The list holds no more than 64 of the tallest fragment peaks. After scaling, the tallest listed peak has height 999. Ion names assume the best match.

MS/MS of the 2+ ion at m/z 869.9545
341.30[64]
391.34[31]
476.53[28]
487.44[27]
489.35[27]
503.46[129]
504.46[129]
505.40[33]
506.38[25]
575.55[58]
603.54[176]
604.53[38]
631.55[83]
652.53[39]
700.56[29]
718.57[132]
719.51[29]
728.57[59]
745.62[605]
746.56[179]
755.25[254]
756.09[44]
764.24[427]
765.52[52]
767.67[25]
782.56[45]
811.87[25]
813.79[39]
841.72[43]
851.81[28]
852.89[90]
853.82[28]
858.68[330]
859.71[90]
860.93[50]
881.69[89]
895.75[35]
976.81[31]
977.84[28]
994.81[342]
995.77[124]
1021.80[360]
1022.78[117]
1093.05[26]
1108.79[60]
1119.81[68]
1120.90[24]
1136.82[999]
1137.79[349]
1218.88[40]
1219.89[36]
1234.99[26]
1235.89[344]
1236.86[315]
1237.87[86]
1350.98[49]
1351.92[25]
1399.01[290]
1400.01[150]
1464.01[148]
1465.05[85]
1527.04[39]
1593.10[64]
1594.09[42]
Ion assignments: 503.46 y4, 631.55 y5, 745.62 y6, 858.68 y7, 1021.80 y8, 1136.82 y9, 1235.89 y10, 1399.01 y11, 1527.04 y12, 764.24 y12^2, 813.79 y13^2, 341.30 b3, 504.46 b4, 603.54 b5, 718.57 b6, 881.69 b7, 994.81 b8, 1108.79 b9, 1350.98 b11, 1464.01 b12, 1593.10 b13, 728.57 y6-NH3, 841.72 y7-NH3, 1119.81 y9-NH3, 755.25 y12-H2O^2, 487.44 b4-NH3, 700.56 b6-H2O, 976.81 b8-H2O, 476.53 a4, 575.55 a5, 505.40 b4 isotope, 604.53 b5 isotope, 719.51 b6 isotope, 746.56 y6 isotope, 859.71 y7 isotope, 995.77 b8 isotope, 1022.78 y8 isotope, 1120.90 y9-NH3 isotope, 1137.79 y9 isotope, 1351.92 b11 isotope, 1400.01 y11 isotope, 1465.05 b12 isotope, 1594.09 b13 isotope
Likeliest peptide: LVQYVDYINQNIEK, probability 99%
PTMs: none; Molecular formula: C79H123N19O25; Bond coverage: 13 of 13; Taxon: Selaginella moellendorffii

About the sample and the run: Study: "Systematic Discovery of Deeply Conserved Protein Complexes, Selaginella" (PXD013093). Sample: Selaginella moellendorffii. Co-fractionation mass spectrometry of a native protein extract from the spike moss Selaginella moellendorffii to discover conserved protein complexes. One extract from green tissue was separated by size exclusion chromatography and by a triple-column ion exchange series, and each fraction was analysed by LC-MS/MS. Recorded for this sample: run type: fraction series; material: green tissue; extract: native protein extract, size exclusion chromatography; fraction: SEC fraction 23. Digestion was done with trypsin. Data were collected on Orbitrap Fusion Lumos. Fragments were measured at unit resolution, so match them within 0.5 m/z.